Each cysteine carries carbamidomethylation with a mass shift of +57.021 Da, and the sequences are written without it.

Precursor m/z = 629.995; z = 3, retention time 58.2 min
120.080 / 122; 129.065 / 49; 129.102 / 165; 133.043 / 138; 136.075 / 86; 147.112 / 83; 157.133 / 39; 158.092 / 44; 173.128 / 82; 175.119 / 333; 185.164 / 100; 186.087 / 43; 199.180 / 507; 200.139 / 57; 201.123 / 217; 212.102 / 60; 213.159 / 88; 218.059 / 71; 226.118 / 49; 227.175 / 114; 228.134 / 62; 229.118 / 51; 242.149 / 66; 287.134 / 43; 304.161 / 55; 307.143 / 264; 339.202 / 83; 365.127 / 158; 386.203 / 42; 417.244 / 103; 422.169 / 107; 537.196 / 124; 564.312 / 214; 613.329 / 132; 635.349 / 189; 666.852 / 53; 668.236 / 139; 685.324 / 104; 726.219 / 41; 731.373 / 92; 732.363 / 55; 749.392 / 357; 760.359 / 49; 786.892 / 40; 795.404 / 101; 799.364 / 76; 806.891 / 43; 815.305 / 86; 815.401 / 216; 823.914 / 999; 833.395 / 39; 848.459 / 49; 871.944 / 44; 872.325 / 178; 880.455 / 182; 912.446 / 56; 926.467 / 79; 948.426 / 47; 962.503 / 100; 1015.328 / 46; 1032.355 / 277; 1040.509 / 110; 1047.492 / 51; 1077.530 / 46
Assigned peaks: 175.119 = y_1 +R | 304.161 = y_2 +E | 417.244 = y_3 +I | 564.312 = y_4 +F | 635.349 = y_5 +A | 749.392 = y_6 +N | 848.459 = y_7 +V | 962.503 = y_8 +N | 1077.530 = y_9 +D | 666.852 = y_11^2 +RV | 731.373 = y_12^2 +E | 795.404 = y_13^2 +Q | 823.914 = y_14^2 +G | 880.455 = y_15^2 +I | 129.065 = b_2 +GA | 242.149 = b_3 +I | 926.467 = b_9 | 1040.509 = b_10 +N | 158.092 = y_1-17 | 287.134 = y_2-17 | 732.363 = y_6-17 | 786.892 = y_13-17^2 | 815.401 = y_14-17^2 | 871.944 = y_15-17^2 | 186.087 = int(GQ) | 120.080 = immonium F
Putative peptide: GAIGQERVDNVNAFIER
Confidence: very high
Share of listed intensity explained: 48%
Source protein: Spectrin beta chain, erythrocytic (SPTB, P11277)
Protein positions: 1740-1756
Species: Homo sapiens
Order taken from the database: G1-A2, R7-V8

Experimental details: The sample analysed here came from Homo sapiens. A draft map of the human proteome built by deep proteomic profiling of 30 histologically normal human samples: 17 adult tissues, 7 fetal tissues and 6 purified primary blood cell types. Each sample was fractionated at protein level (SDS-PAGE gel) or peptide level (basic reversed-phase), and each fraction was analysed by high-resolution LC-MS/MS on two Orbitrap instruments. The sample: clinical group: histologically normal; time: fetal; material: liver; extract: basic reversed-phase peptide fractionation; method: basic reversed-phase fractionation, LTQ Orbitrap Elite; fraction: 22. MS/MS fragmentation: HCD.